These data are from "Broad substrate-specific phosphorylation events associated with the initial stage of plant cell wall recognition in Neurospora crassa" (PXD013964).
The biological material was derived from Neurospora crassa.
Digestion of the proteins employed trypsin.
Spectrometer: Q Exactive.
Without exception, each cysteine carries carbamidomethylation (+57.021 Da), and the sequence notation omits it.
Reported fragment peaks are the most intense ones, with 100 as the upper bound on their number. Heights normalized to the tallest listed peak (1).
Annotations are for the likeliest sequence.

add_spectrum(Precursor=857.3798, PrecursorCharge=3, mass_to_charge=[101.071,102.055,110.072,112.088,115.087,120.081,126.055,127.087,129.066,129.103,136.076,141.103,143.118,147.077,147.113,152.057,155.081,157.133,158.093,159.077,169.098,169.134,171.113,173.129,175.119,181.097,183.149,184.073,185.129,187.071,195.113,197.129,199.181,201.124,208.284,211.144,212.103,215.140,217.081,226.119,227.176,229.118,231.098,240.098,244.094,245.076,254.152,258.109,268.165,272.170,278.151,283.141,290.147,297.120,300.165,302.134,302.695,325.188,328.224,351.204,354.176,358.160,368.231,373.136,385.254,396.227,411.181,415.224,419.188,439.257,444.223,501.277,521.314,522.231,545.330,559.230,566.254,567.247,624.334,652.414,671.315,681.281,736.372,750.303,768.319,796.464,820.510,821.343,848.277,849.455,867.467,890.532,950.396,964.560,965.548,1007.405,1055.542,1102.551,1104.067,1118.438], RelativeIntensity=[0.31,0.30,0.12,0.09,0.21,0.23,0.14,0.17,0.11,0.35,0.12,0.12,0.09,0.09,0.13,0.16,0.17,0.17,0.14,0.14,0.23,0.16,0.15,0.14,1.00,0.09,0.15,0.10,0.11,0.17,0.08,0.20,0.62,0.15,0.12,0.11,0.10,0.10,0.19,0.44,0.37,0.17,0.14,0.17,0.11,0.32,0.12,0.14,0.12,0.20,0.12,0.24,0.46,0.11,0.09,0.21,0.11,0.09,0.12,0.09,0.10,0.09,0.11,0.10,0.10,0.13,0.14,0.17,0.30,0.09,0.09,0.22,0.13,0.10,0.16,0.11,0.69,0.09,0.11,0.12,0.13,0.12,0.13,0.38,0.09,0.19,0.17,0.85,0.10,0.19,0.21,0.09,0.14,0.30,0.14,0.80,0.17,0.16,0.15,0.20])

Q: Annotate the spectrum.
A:
* 101.071 = imm. Q
* 102.055 = imm. E
* 112.088 = imm. R-NH3
* 120.081 = imm. F
* 158.093 = y1-NH3
* 175.119 = y1
* 199.181 = a2
* 226.119 = internal-AGP
* 227.176 = b2
* 240.098 = internal-EAG-H2O
* 258.109 = internal-EAG
* 283.141 = internal-GPQ
* 290.147 = y2
* 302.134 = internal-TEA
* 328.224 = b3
* 354.176 = internal-AGPQ
* 358.160 = internal-LDE
* 373.136 = internal-DEQ
* 396.227 = internal-PQGL
* 411.181 = y7-H3PO4^2
* 419.188 = y3
* 439.257 = b4-H2O
* 566.254 = y4
* 624.334 = internal-PQGLLD
* 681.281 = y5
* 750.303 = y6-H3PO4
* 821.343 = y7-H3PO4
* 848.277 = y6
* 849.455 = b9-H2O
* 867.467 = b9
* 950.396 = y8-H3PO4
* 1007.405 = y9-H3PO4

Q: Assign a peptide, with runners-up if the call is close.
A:
  LLTEAGPQGLLDEQGEAS(+79.97)DFEDR (99%)

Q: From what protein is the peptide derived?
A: Periodic tryptophan protein 2 homolog (B18D24.40, Q9C270), residues 628 to 650.

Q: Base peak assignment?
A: m/z 175.119 is y1: the last residue (R), charge 1+.